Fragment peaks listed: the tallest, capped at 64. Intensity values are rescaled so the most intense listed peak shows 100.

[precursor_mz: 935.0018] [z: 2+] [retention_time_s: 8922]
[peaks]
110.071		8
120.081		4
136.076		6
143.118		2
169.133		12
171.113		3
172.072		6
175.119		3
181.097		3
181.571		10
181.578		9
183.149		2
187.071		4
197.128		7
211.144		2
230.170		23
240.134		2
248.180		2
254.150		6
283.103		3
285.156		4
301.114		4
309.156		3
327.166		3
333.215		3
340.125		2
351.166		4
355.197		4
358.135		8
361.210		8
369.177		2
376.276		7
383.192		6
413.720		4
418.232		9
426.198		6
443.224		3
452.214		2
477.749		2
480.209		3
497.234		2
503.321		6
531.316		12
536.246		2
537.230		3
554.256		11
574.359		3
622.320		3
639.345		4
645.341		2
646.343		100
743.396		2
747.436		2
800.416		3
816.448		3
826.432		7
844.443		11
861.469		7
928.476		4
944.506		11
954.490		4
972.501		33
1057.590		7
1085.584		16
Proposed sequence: [TMT6plex]-MGLDPTQLPVGENGIV
Probability: 0.99
Modified residues: a TMT 6/10/11-plex tag on the N-terminus
Molecular formula: C79[13C]4H138N19[15N]O26S
Calculated mass: 1867.9916 Da
Matched intensity: 75%
Backbone bonds with an ion: 8 of 15
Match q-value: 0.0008
From protein: Methylthioribulose-1-phosphate dehydratase (Apip, Q9WVQ5)
Protein positions: 226-241
Taxon: Mus musculus
Annotated peaks:
ion	m/z
internal-GL-CO	143.12
internal-PV-CO	169.13
internal-GL	171.11
internal-NG	172.07
internal-LP-CO	183.15
internal-GE	187.07
internal-PV	197.13
internal-LP	211.14
cleaved tag	230.17
internal-PVG	254.15
internal-GEN-H2O	283.10
internal-NGI	285.16
internal-GEN	301.11
internal-PTQ-H2O	309.16
internal-PTQ	327.17
a1	333.22
internal-GENG	358.14
b1	361.21
internal-GLDP	383.19
b2	418.23
internal-PVGEN	497.23
a3	503.32
b3	531.32
internal-PVGENG	554.26
b4	646.34
b5	743.40
a6	816.45
b6-H2O	826.43
b6	844.44
a7	944.51
b7-H2O	954.49
b7	972.50
a8	1057.59
b8	1085.58

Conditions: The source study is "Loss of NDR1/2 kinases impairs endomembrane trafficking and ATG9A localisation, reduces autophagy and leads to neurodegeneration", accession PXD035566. Organism: Mus musculus. The sample: strain: C57BL/6J background; material: hippocampus; time: postnatal day 20; extract: total proteome (phospho-enrichment flow-through), high-pH reversed-phase fraction; tmt mix: 5 control and 5 Ndr1/2 double knockout hippocampi; fraction: high-pH fraction 4. Digestion: trypsin. Instrument used: Orbitrap Eclipse. Fragmentation used: HCD.